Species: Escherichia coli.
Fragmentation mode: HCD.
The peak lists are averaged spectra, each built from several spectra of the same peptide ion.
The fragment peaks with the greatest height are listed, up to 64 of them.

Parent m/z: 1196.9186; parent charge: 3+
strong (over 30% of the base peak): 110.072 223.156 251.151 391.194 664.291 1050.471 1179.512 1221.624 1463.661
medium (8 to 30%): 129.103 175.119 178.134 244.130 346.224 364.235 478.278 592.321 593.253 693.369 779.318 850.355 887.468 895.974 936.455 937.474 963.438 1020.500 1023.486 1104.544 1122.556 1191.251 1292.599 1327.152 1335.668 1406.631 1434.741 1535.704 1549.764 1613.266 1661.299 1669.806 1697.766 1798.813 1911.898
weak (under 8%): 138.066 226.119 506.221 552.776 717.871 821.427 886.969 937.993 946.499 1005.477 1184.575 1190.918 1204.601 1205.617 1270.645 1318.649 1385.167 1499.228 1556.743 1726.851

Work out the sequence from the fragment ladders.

The precursor ion (m/z 1196.9186, charge 3+) has a neutral mass of 3587.734 Da.

From the C-terminus, the y series, with water plus one proton (19.018) as its origin:
y1 175.119: +156.101 = R
y3 391.194: +216.075 = possibly C + L/I, or D + T, or E + S (order not shown)
y4 506.221: +115.027 = D
y5 593.253: +87.032 = S
y6 664.291: +71.038 = A
y7 779.318: +115.027 = D
y8 850.355: +71.037 = A
y9 963.438: +113.083 = L/I
y10 1050.471: +87.033 = S
y11 1179.512: +129.041 = E
y12 1292.599: +113.087 = L/I
y13 1406.631: +114.032 = N
y14 1463.661: +57.030 = G
y16 1697.766: +234.105 = possibly A + Y, or F + S, or H + P (order not shown)
y17 1798.813: +101.047 = T
y18 1911.898: +113.085 = L/I
The whole peptide (MH+) lies 1676.84 above the last y ion, matching a gap, not read here

Reading the b ions from the N-terminus, with a proton (1.007) as the start:
b2 251.151: +250.144 = possibly H + L/I (order not shown)
b3 364.235: +113.084 = L/I
b4 478.278: +114.043 = N
b5 592.321: +114.043 = N
b6 693.369: +101.048 = T
b7 821.427: +128.058 = Q
b8 936.455: +115.028 = D
b9 1023.486: +87.031 = S
b10 1122.556: +99.070 = V
b11 1221.624: +99.068 = V
b12 1335.668: +114.044 = N
b13 1434.741: +99.073 = V
b14 1549.764: +115.023 = D

Between the cleavages of b 1549.764 and y 1911.898, by the precursor mass: 128.09 = K

Partial sequence: {250.144}LNNTQDSVVNVDKLT{234.105}GNLESLADASD{216.075}R. L stands for leucine or isoleucine, which have the same mass.

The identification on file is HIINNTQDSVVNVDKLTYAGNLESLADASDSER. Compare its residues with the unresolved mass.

HI accounts for the 250.144 gap (calc. 250.143).
YA accounts for the 234.105 gap (calc. 234.100).
SE accounts for the 216.075 gap (calc. 216.075).
The whole peptide comes to 3587.734 Da, against 3587.734 measured.

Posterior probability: 99%
Fragment ions:
- 175.12: y1 +R
- 391.19: y3 +SE
- 506.22: y4 +D
- 593.25: y5 +S
- 664.29: y6 +A
- 779.32: y7 +D
- 850.36: y8 +A
- 963.44: y9 +L
- 1050.47: y10 +S
- 1179.51: y11 +E
- 1292.60: y12 +L
- 1406.63: y13 +N
- 1463.66: y14 +G
- 1697.77: y16 +YA
- 1798.81: y17 +T
- 1911.90: y18 +L
- 1020.50: y19++ +K
- 1184.58: y22++ +NVD
- 1327.15: y25++ +SVV
- 1499.23: y28++ +TQD
- 1613.27: y30++ +NN
- 1669.81: y31++ +I
- 251.15: b2 +HI
- 364.24: b3 +I
- 478.28: b4 +N
- 592.32: b5 +N
- 693.37: b6 +T
- 821.43: b7 +Q
- 936.46: b8 +D
- 1023.49: b9 +S
- 1122.56: b10 +V
- 1221.62: b11 +V
- 1335.67: b12 +N
- 1434.74: b13 +V
- 717.87: b13++
- 1549.76: b14 +D
- 895.97: b16++ +KL
- 946.50: b17++ +T
- 1205.62: b22++
- 1661.30: y31-NH3++
- 346.22: b3-H2O
- 1005.48: b9-H2O
- 1104.54: b10-H2O
- 552.78: b10-H2O++
- 1204.60: b11-NH3
- 1318.65: b12-NH3
- 886.97: b16-H2O++
- 887.47: b16-NH3++
- 937.99: b17-NH3++
- 223.16: a2
- 1190.92: p-H2O+++
- 1191.25: p-NH3+++
- 244.13: internal DK
- 110.07: imm(H)